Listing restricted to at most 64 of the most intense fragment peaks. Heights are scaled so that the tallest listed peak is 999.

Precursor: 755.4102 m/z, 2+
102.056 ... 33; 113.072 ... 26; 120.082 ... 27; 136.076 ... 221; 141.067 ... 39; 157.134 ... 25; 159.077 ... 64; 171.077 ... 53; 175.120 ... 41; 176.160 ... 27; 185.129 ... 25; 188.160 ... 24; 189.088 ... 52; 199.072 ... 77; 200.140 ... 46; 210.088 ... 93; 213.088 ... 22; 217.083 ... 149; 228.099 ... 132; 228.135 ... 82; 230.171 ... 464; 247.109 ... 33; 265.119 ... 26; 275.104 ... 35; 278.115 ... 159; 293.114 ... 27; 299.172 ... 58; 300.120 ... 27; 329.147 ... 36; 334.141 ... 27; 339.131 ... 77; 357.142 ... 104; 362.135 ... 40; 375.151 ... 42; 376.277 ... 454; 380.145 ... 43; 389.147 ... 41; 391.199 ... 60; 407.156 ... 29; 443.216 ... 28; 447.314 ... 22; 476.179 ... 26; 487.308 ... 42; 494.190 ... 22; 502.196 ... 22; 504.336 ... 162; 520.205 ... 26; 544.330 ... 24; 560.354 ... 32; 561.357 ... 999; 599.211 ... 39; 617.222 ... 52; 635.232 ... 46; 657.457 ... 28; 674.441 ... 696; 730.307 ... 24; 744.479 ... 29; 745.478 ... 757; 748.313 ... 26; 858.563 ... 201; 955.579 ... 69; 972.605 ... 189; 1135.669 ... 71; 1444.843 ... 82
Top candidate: GTSEYNLALGQK[TMT6plex] (confidence 0.99)
Modified residues: a TMT 6/10/11-plex tag on K12
Theoretical neutral mass: 1508.8038 Da
Intensity explained: 88%
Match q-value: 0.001
From protein: Peptidoglycan-associated lipoprotein (opcL, Q0K7W6)
Protein positions: 108-119
Species: Cupriavidus necator
Stretches of unproven order: G1-T2, S3-E4
Matched peaks:
102.056 ... 33 (E immonium); 113.072 ... 26 (n/a); 120.082 ... 27 (n/a); 136.076 ... 221 (Y immonium); 141.067 ... 39 (b2-H2O); 157.134 ... 25 (internal-LA-CO); 159.077 ... 64 (b2); 171.077 ... 53 (internal-TS-H2O); 175.120 ... 41 (n/a); 176.160 ... 27 (n/a); 185.129 ... 25 (internal-LA); 188.160 ... 24 (n/a); 189.088 ... 52 (internal-TS); 199.072 ... 77 (internal-SE-H2O); 200.140 ... 46 (internal-NL-CO); 210.088 ... 93 (n/a); 213.088 ... 22 (n/a); 217.083 ... 149 (internal-SE); 228.099 ... 132 (b3-H2O); 228.135 ... 82 (internal-NL); 230.171 ... 464 (intact tag); 247.109 ... 33 (n/a); 265.119 ... 26 (internal-EY-CO); 275.104 ... 35 (internal-EY-H2O); 278.115 ... 159 (internal-YN); 293.114 ... 27 (internal-EY); 299.172 ... 58 (internal-NLA); 300.120 ... 27 (n/a); 329.147 ... 36 (n/a); 334.141 ... 27 (n/a); 339.131 ... 77 (n/a); 357.142 ... 104 (b4-H2O); 362.135 ... 40 (internal-SEY-H2O); 375.151 ... 42 (b4); 376.277 ... 454 (y1); 380.145 ... 43 (internal-SEY); 389.147 ... 41 (internal-EYN-H2O); 391.199 ... 60 (internal-YNL); 407.156 ... 29 (internal-EYN); 443.216 ... 28 (n/a); 447.314 ... 22 (n/a); 476.179 ... 26 (n/a); 487.308 ... 42 (y2-NH3); 494.190 ... 22 (internal-SEYN); 502.196 ... 22 (n/a); 504.336 ... 162 (y2); 520.205 ... 26 (b5-H2O); 544.330 ... 24 (y3-NH3); 560.354 ... 32 (n/a); 561.357 ... 999 (y3); 599.211 ... 39 (n/a); 617.222 ... 52 (n/a); 635.232 ... 46 (b6-NH3); 657.457 ... 28 (n/a); 674.441 ... 696 (y4); 730.307 ... 24 (n/a); 744.479 ... 29 (n/a); 745.478 ... 757 (y5); 748.313 ... 26 (b7-NH3); 858.563 ... 201 (y6); 955.579 ... 69 (y7-NH3); 972.605 ... 189 (y7); 1135.669 ... 71 (y8); 1444.843 ... 82 (n/a)

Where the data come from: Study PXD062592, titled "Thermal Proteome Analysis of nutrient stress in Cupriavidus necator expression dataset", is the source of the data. The biological material was derived from Cupriavidus necator H16. Sample conditions: strain: H16; material: cells. The proteins underwent trypsin digestion. Instrument for these spectra: Q Exactive. The software merged each recognised isotope cluster into one peak at charge 1.